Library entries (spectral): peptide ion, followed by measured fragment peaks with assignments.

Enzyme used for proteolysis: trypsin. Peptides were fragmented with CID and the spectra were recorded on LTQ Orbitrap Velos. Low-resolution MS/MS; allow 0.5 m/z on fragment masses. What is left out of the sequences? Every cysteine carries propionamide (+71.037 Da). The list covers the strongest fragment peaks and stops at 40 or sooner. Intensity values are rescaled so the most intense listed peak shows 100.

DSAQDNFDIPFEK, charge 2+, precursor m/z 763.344
* 520.3;100.00% y4
* 521.3;4.82% y4 iso1
* 626.8;7.34% y10(2+)
* 633.4;6.92% y5
* 662.4;8.95% y11(2+)
* 697.4;2.65%
* 700.6;4.15%
* 740.5;2.82%
* 741.9;2.69%
* 742.5;2.82%
* 744.4;3.89%
* 745.5;9.58%
* 746.4;2.71%
* 748.4;9.05% y6
* 749.5;2.65% y6 iso1
* 750.8;4.10%
* 751.6;2.72%
* 753.5;2.93%
* 778.4;2.85% b7
* 871.8;3.67%
* 872.7;3.46%
* 876.3;2.66% b8-17
* 877.2;3.41%
* 878.2;3.73%
* 893.2;5.70%
* 895.5;6.17% y7
* 921.8;4.56%
* 971.4;6.54%
* 986.7;4.85%
* 988.4;13.60% b9-18
* 989.4;24.17% b9-17
* 990.5;3.26% b9-17 iso1
* 1006.4;62.60% b9
* 1007.4;14.15% b9 iso1
* 1009.5;7.24% y8
* 1021.8;11.00%
* 1022.6;3.70%
* 1100.5;2.65%
* 1101.6;2.73%
* 1124.5;10.57% y9
Probability: 99%

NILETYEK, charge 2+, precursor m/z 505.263
* 183.1;2.08%
* 200.1;19.52% a2
* 228.1;15.15% b2
* 281.0;4.05%
* 282.0;1.85%
* 283.0;4.81%
* 333.1;1.79%
* 341.2;6.43% b3
* 417.1;3.86%
* 439.2;1.77% y3
* 448.2;2.38% y7(2+)
* 454.5;1.74%
* 469.3;1.72%
* 470.3;3.17% b4
* 472.9;1.90%
* 477.0;1.97%
* 483.5;1.99%
* 487.2;9.25%
* 488.1;5.84%
* 488.9;2.48%
* 493.6;7.92%
* 495.7;3.03%
* 496.5;17.41% precursor-18(2+)
* 497.4;1.84%
* 540.3;3.90% y4
* 541.5;2.04%
* 580.8;3.90%
* 590.7;2.89%
* 591.5;3.74%
* 636.8;1.72%
* 638.3;3.06%
* 639.2;1.78%
* 651.0;2.75%
* 664.6;21.97%
* 665.4;4.82%
* 669.3;17.24% y5
* 764.4;2.03% y6-18
* 782.4;100.00% y6
* 783.4;8.86% y6 iso1
* 905.5;3.19%
Probability: 99%

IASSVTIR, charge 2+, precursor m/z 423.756
* 157.1;4.93%
* 185.1;11.71% b2
* 187.2;3.67%
* 215.2;2.12%
* 272.1;2.02% b3
* 288.2;1.18% y2
* 322.8;5.55% y6-18(2+)
* 330.9;1.29%
* 331.7;2.16% y6(2+)
* 341.2;1.35% b4-18
* 351.9;2.09%
* 389.3;6.86% y3
* 405.8;11.74%
* 414.8;100.00% precursor-18(2+)
* 440.2;2.16% b5-18
* 458.3;3.22% b5
* 488.4;3.43% y4
* 575.4;4.92% y5
* 589.3;1.04%
* 631.5;7.79%
* 632.4;3.65%
* 644.5;1.04%
* 645.5;1.40%
* 660.6;2.20%
* 661.6;1.97%
* 662.4;56.10% y6
* 663.4;4.02% y6 iso1
* 703.5;1.53%
* 733.5;5.88% y7
Probability: 99%